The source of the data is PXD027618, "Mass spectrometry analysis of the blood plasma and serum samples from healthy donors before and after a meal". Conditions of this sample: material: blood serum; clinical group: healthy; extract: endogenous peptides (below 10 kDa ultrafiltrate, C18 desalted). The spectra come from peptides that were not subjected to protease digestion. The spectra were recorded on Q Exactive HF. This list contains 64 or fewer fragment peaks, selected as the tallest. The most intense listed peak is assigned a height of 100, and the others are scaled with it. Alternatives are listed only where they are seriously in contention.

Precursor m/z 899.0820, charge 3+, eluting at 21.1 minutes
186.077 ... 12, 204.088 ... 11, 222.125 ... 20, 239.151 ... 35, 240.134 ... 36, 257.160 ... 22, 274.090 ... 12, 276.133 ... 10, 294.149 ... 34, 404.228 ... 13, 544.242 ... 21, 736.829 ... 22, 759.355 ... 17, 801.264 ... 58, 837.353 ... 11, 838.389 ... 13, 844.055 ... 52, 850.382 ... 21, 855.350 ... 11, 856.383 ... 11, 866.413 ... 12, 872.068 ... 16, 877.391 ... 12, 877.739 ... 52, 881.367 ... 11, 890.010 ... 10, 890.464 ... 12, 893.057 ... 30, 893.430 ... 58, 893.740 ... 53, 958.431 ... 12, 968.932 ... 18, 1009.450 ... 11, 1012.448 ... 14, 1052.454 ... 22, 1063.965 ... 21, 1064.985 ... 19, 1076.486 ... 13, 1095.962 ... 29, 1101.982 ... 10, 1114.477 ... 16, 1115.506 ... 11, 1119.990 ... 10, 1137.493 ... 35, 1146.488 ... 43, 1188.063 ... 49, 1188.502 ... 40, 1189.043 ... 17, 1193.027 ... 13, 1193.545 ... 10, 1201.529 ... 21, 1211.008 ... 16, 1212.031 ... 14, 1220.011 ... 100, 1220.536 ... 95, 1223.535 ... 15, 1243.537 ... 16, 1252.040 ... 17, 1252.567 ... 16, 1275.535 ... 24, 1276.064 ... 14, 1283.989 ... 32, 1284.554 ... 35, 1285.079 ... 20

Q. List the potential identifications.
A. KQFTSSTSYNRGDSTFESKSYKM[Oxidation], 99%

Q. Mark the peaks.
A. 239.151: b2-H2O, 240.134: b2-NH3, 257.160: b2, 276.133: y2-H2O, 294.149: y2, 404.228: b3, 544.242: y4, 736.829: b13²⁺, 759.355: y6, 850.382: b8-NH3, 856.383: y22³⁺, 877.739: parent-CH4SO³⁺, 893.057: parent-H2O³⁺, 893.430: parent-NH3³⁺, 958.431: y16²⁺, 968.932: b17²⁺, 1012.448: b18²⁺, 1052.454: y18²⁺, 1063.965: y19-CH4SO²⁺, 1076.486: b19²⁺, 1095.962: y19²⁺, 1119.990: b20²⁺, 1137.493: y20-H2O²⁺, 1146.488: y20²⁺, 1193.027: b21-NH3²⁺, 1193.545: b21-NH3²⁺ 13C, 1201.529: b21²⁺, 1211.008: y21-H2O²⁺, 1220.011: y21²⁺, 1223.535: y10, 1275.535: y22-NH3²⁺